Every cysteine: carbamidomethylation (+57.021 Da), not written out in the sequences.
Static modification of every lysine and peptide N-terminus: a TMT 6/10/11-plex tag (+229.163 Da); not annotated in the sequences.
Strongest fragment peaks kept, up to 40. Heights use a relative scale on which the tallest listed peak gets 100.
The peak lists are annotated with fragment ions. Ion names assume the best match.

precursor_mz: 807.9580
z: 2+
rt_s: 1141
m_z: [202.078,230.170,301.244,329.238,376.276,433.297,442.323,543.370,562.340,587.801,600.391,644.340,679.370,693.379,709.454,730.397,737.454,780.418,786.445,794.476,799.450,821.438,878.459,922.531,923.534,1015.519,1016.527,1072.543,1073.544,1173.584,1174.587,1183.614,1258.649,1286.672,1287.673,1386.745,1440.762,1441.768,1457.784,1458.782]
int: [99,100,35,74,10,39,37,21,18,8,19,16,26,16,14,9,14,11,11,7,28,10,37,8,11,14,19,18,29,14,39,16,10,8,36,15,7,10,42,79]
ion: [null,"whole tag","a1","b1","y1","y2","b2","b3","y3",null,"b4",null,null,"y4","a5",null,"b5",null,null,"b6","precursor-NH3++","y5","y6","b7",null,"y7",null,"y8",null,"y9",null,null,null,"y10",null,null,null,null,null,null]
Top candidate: VITGHGQMEGK (secure)
Formula: C64[13C]8H121N17[15N]2O20S
Theoretical neutral mass: 1613.8965 Da
Precursor error: +3.1 ppm
Stretches of unproven order: none

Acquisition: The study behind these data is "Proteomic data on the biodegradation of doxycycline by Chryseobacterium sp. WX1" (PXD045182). The analysed material came from Chryseobacterium sp. P567. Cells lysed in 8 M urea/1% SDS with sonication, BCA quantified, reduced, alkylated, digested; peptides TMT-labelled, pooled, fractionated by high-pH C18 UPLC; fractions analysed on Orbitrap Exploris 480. Conditions of this sample: strain: WX1; material: cells; time: 24 h; medium: doxycycline degradation medium. Proteolysis: trypsin. MS instrument: Orbitrap Exploris 480 | fragmentation: HCD.